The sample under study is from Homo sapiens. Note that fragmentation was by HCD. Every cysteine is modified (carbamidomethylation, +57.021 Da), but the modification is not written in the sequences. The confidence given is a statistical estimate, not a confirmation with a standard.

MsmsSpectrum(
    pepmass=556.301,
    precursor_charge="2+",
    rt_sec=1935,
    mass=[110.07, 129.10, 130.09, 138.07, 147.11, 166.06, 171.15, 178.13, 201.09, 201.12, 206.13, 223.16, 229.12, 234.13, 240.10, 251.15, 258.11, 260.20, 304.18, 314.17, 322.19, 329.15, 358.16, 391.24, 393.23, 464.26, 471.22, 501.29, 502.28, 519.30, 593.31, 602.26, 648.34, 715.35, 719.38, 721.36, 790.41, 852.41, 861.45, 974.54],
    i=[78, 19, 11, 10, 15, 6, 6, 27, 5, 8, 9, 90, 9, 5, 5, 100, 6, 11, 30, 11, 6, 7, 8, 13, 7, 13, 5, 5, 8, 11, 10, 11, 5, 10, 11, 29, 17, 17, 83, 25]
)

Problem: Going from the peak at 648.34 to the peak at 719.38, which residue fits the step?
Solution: For a gap of 71.04, the match is alanine (A), with residue mass 71.04.

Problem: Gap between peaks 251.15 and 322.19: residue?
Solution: For a gap of 71.04, the match is alanine (A), with residue mass 71.04.

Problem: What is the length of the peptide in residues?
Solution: A total of 10 residues.

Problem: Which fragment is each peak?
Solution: 147.11 y1 +K; 260.20 y2 +L; 391.24 y3 +M; 519.30 y4 +Q; 648.34 y5 +E; 719.38 y6 +A; 790.41 y7 +A; 861.45 y8 +A; 974.54 y9 +L; 251.15 b2 +HL; 322.19 b3 +A; 393.23 b4 +A; 464.26 b5 +A; 593.31 b6 +E; 721.36 b7 +Q; 852.41 b8 +M; 129.10 y1-H2O; 130.09 y1-NH3; 501.29 y4-H2O; 304.18 b3-H2O; 223.16 a2; 201.09 int. AE; 240.10 int. EQ-H2O; 258.11 int. EQ; 329.15 int. AEQ; 110.07 immonium H

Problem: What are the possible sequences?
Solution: HLAAAEQMLK (confidence 99%)